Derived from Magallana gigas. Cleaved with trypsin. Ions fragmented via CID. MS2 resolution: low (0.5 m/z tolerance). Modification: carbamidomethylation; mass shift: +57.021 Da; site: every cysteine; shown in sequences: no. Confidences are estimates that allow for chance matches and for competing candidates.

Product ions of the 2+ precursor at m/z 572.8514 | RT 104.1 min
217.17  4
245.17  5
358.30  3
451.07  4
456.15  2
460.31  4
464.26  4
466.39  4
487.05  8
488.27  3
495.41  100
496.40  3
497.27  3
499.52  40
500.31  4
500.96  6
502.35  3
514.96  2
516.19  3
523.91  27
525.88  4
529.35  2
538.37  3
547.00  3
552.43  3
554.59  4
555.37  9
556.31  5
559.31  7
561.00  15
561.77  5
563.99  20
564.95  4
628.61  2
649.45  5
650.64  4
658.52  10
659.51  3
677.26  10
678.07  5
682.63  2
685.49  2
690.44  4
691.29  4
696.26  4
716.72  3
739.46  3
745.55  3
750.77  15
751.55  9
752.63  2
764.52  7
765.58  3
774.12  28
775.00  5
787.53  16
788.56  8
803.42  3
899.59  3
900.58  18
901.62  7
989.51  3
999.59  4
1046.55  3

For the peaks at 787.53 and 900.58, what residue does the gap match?
The interval measures 113.05 and matches leucine or isoleucine (L/I), residue mass 113.08.

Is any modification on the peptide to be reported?
No, none.

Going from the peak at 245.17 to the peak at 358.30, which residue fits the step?
Gap of 113.13 observed, consistent with residue mass 113.08 for leucine or isoleucine (L/I).

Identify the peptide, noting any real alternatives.
1. FPIEVVTIVK, confident, 99%

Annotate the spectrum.
460.31 y(4)+, 559.31 y(5)+, 658.52 y(6)+, 787.53 y(7)+, 900.58 y(8)+, 499.52 y(9)++, 245.17 b(2)+, 358.30 b(3)+, 685.49 b(6)+, 899.59 b(8)+, 217.17 a(2)+, 563.99 precursor-H2O++, 659.51 y(6)+ isotope, 788.56 y(7)+ isotope, 901.62 y(8)+ isotope

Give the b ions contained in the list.
b2, b3, b6 and b8.

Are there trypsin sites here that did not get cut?
Count: 0.

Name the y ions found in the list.
y4, y5, y6, y7, y8 and y9.